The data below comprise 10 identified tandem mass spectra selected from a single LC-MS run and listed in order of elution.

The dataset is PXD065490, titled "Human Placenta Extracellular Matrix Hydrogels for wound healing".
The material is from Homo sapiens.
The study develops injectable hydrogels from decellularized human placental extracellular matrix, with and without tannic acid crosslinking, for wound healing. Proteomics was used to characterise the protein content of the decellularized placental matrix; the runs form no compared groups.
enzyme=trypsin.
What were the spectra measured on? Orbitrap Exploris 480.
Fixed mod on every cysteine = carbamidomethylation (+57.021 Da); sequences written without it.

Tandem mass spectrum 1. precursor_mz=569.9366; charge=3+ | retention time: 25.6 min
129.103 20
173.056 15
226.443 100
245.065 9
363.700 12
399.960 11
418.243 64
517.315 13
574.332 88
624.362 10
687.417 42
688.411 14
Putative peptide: GDGSLSCNTEIGVGVSR
Certainty: strong, 90%
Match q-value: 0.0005; Protein match: Fibrillin-2 (FBN2, P35556)
Ions assigned:
* 173.056 = b2
* 418.243 = y4
* 517.315 = y5
* 574.332 = y6
* 687.417 = y7

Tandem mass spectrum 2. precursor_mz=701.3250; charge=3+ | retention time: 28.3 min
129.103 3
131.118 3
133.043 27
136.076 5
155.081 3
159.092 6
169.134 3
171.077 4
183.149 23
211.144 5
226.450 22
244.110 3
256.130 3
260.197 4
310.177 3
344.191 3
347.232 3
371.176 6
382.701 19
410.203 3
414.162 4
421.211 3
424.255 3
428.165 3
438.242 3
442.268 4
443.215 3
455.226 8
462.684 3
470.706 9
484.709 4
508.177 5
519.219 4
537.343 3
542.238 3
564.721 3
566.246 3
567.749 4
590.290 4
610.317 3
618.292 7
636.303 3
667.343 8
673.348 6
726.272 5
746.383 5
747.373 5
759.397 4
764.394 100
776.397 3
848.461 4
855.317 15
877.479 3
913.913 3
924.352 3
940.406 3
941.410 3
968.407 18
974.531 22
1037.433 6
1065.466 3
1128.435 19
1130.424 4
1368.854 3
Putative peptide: GWGHQCELCPLPGTAQYK
Certainty: very strong, 99%
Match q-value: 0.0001; Protein match: Fibrillin-2 (FBN2, P35556)
Ions assigned:
* 129.103 = y1-H2O
* 133.043 = imm C(cam)
* 136.076 = imm Y
* 155.081 = internal-PG
* 159.092 = imm W
* 183.149 = internal-PL-CO
* 211.144 = internal-PL
* 244.110 = b2
* 256.130 = internal-PGT
* 310.177 = y2
* 371.176 = internal-LCP
* 382.701 = y7++
* 421.211 = y3-NH3
* 428.165 = b7++
* 455.226 = internal-PGTAQ
* 484.709 = b8++
* 564.721 = b9++
* 566.246 = b5
* 610.317 = y5
* 618.292 = internal-PGTAQY
* 667.343 = y6
* 726.272 = b6
* 746.383 = y7-H2O
* 747.373 = y7-NH3
* 764.394 = y7
* 855.317 = b7
* 877.479 = y8
* 940.406 = a8
* 941.410 = a8 isotope
* 968.407 = b8
* 974.531 = y9
* 1128.435 = b9

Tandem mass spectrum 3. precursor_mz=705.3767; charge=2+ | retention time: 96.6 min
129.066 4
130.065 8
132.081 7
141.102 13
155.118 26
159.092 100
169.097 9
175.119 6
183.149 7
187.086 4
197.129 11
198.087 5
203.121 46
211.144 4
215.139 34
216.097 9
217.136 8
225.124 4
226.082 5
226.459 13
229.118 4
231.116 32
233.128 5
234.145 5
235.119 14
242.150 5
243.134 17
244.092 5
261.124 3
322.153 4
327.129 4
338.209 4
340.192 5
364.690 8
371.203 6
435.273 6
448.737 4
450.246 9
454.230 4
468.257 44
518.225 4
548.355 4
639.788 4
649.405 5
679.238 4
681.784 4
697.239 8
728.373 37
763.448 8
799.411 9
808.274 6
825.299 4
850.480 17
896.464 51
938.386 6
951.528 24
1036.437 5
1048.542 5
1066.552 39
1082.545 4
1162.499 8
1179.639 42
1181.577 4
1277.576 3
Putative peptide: VMLDTSNTLFLR
Certainty: very strong, 99%
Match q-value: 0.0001; Protein match: Aromatase (CYP19A1, P11511)
Ions assigned:
* 175.119 = y1
* 203.121 = a2
* 231.116 = b2
* 435.273 = y3
* 548.355 = y4
* 649.405 = y5
* 763.448 = y6
* 850.480 = y7
* 951.528 = y8
* 1048.542 = y9-H2O
* 1066.552 = y9
* 1179.639 = y10

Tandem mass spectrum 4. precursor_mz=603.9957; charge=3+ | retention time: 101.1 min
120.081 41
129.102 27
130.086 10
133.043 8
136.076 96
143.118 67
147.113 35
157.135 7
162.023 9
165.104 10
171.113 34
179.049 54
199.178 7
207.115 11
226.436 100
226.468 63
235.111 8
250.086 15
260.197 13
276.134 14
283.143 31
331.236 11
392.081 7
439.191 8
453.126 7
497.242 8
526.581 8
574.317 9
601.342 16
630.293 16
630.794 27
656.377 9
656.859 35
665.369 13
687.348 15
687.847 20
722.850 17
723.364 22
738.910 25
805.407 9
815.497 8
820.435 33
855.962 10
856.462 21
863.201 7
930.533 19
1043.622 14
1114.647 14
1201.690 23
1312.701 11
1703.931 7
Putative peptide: VAYFQSALDKLNEAIK
Certainty: very strong, 99%
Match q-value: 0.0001; Protein match: Tyrosine-protein phosphatase non-receptor type 23 (PTPN23, Q9H3S7)
Ions assigned:
* 120.081 = imm F
* 129.102 = y1-H2O
* 130.086 = y1-NH3
* 136.076 = imm Y
* 143.118 = a2
* 147.113 = y1
* 171.113 = b2
* 260.197 = y2
* 276.134 = internal-FQ
* 331.236 = y3
* 574.317 = y5
* 601.342 = y11++
* 656.377 = y12-H2O++
* 656.859 = y12-NH3++
* 665.369 = y12++
* 738.910 = y13++
* 815.497 = y7
* 820.435 = y14++
* 855.962 = y15++
* 930.533 = y8
* 1043.622 = y9
* 1114.647 = y10
* 1201.690 = y11
* 1312.701 = y12-NH3

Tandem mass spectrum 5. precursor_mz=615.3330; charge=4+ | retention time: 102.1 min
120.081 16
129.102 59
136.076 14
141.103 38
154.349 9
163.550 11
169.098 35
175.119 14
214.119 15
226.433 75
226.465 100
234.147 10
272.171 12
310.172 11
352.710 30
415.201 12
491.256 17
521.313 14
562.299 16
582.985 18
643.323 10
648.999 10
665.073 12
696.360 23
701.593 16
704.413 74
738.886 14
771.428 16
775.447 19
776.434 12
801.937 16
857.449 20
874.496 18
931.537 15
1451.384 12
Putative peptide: KTQEQLEVLESLKQELATSQR
Certainty: strong, 90%
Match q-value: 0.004; Protein match: Huntingtin-interacting protein 1 (HIP1, O00291)
Ions assigned:
* 175.119 = y1
* 491.256 = y4
* 562.299 = y5
* 643.323 = b11++
* 857.449 = b7

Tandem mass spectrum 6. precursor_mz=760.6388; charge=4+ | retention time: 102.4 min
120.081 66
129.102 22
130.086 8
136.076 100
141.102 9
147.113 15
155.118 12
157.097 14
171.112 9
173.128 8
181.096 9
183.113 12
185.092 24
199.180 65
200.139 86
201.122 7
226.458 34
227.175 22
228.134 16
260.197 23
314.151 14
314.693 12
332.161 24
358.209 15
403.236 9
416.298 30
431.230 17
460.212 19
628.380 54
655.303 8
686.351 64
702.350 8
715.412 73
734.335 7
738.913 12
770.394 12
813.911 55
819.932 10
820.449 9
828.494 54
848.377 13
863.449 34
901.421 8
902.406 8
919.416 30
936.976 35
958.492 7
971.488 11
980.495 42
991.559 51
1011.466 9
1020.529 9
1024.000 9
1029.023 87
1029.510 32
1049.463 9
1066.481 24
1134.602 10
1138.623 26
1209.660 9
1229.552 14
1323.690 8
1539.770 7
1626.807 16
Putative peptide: NIPTVNENLENYYLEVNQLEKFDIK
Certainty: strong, 90%
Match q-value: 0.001; Protein match: Lumican (LUM, P51884)
Ions assigned:
* 120.081 = imm F
* 129.102 = y1-H2O
* 130.086 = y1-NH3
* 136.076 = imm Y
* 147.113 = y1
* 200.139 = a2
* 228.134 = b2
* 260.197 = y2
* 655.303 = internal-PTVNEN
* 958.492 = y15++

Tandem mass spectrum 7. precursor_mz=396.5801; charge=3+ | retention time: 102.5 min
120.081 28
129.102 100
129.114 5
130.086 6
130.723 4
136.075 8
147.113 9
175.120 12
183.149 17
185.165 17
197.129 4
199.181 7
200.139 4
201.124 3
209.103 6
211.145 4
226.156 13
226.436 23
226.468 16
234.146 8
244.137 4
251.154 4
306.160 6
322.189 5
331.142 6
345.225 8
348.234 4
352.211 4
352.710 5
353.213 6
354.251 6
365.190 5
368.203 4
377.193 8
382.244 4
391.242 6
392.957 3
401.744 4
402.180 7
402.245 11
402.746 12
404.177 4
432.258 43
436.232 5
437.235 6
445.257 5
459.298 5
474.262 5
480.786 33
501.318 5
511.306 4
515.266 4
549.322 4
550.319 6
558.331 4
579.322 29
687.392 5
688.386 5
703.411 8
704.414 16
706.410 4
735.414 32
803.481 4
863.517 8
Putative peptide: KVPKGVFSGLR
Certainty: very strong, 99%
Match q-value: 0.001; Protein match: Biglycan (BGN, P21810)
Ions assigned:
* 120.081 = imm F
* 129.114 = imm R
* 175.120 = y1
* 211.145 = b2-NH3
* 345.225 = y3
* 382.244 = internal-VPKG
* 432.258 = y4
* 480.786 = y9++
* 579.322 = y5
* 735.414 = y7
* 863.517 = y8

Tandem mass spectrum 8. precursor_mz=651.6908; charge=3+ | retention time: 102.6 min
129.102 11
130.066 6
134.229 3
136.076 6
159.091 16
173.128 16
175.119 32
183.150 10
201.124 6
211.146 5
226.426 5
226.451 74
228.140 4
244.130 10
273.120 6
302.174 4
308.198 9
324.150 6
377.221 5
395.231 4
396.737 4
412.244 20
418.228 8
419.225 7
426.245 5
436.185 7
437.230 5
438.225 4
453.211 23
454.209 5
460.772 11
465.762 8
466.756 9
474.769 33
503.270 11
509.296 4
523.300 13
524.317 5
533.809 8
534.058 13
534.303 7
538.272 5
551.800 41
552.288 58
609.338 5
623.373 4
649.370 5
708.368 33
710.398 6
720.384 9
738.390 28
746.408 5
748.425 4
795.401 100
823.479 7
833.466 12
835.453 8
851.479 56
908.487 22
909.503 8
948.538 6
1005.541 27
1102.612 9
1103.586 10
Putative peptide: SLTIHWLPPISGVVYDR
Certainty: very strong, 99%
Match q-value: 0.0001; Protein match: Pappalysin-2 (PAPPA2, Q9BXP8)
Ions assigned:
* 136.076 = imm Y
* 159.091 = imm W
* 173.128 = a2
* 175.119 = y1
* 183.150 = internal-LP-CO
* 201.124 = b2
* 211.146 = internal-LP
* 244.130 = internal-SGV
* 273.120 = y2-NH3
* 302.174 = b3
* 308.198 = internal-LPP
* 395.231 = internal-PPIS
* 426.245 = b7++
* 436.185 = y3-NH3
* 437.230 = internal-IHW
* 453.211 = y3
* 465.762 = b8-H2O++
* 474.769 = b8++
* 503.270 = y9++
* 523.300 = b9++
* 534.303 = b5-H2O
* 551.800 = y10++
* 552.288 = y4
* 708.368 = y6
* 710.398 = a6
* 720.384 = b6-H2O
* 738.390 = b6
* 795.401 = y7
* 833.466 = b7-H2O
* 851.479 = b7
* 908.487 = y8
* 948.538 = b8
* 1005.541 = y9

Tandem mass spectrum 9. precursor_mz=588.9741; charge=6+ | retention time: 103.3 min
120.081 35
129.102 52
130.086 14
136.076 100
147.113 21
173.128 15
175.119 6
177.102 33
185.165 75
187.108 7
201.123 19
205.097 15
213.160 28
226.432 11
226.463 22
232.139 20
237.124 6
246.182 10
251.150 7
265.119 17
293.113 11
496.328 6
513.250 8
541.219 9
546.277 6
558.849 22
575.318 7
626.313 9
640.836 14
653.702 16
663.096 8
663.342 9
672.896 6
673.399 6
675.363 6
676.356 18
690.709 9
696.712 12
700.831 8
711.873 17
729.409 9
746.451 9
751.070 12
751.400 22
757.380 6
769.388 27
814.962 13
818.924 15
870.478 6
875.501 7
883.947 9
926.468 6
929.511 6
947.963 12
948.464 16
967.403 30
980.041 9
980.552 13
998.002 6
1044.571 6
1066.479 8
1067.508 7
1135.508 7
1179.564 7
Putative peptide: LVSGMQHPGSAGGVYETTQHFIDIKEHLHIVK
Certainty: strong, 90%
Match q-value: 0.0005; Protein match: Protein ERGIC-53 (LMAN1, P49257)
Ions assigned:
* 120.081 = imm F
* 129.102 = y1-H2O
* 130.086 = y1-NH3
* 136.076 = imm Y
* 147.113 = y1
* 185.165 = a2
* 187.108 = internal-VS
* 213.160 = b2
* 246.182 = y2
* 251.150 = internal-HL
* 265.119 = internal-YE-CO
* 293.113 = internal-YE
* 496.328 = y4
* 513.250 = internal-HFID
* 558.849 = y9++
* 653.702 = y16+++
* 672.896 = y11++
* 673.399 = y11++ isotope
* 696.712 = y17+++
* 746.451 = y12++
* 751.070 = y18+++
* 751.400 = y18+++ isotope
* 814.962 = y13++
* 870.478 = y14-NH3++
* 875.501 = y7
* 929.511 = y15++
* 980.041 = y16++
* 1044.571 = y17++
* 1179.564 = b13

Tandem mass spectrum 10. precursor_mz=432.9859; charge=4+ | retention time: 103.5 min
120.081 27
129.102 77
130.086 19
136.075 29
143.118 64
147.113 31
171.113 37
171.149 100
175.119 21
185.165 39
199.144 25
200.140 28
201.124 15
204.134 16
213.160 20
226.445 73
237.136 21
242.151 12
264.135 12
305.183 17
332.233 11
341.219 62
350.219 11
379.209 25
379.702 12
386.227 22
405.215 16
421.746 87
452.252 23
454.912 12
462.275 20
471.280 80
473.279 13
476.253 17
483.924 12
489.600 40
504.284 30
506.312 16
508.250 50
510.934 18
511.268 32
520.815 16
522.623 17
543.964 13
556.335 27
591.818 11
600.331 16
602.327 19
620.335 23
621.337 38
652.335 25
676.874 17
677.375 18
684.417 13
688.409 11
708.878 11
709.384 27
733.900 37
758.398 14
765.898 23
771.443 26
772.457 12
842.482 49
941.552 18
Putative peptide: VVNLERLM[+15.9949]HLEFGR
Certainty: very strong, 99%
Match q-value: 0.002; Protein match: Collagen alpha-3(VI) chain (COL6A3, P12111)
Ions assigned:
* 120.081 = imm F
* 171.149 = a2
* 175.119 = y1
* 199.144 = b2
* 379.209 = y3
* 379.702 = y6++
* 508.250 = y4
* 510.934 = y12+++
* 511.268 = internal-LM[+15.9949]HL
* 620.335 = y10-CH4SO++
* 621.337 = y5
* 652.335 = y10++
* 676.874 = y11-CH4SO++
* 677.375 = y11-CH4SO++ isotope
* 708.878 = y11++
* 733.900 = y12-CH4SO++
* 758.398 = y6
* 765.898 = y12++
Probably co-isolated: VIQYLAVVASSHKGKK, 4+, precursor 432.76. Ions: y1 147.113, b2 213.160, y3 332.233, b3 341.219, b4 504.284, y6 684.417, b6 688.409, y8 842.482, y9 941.552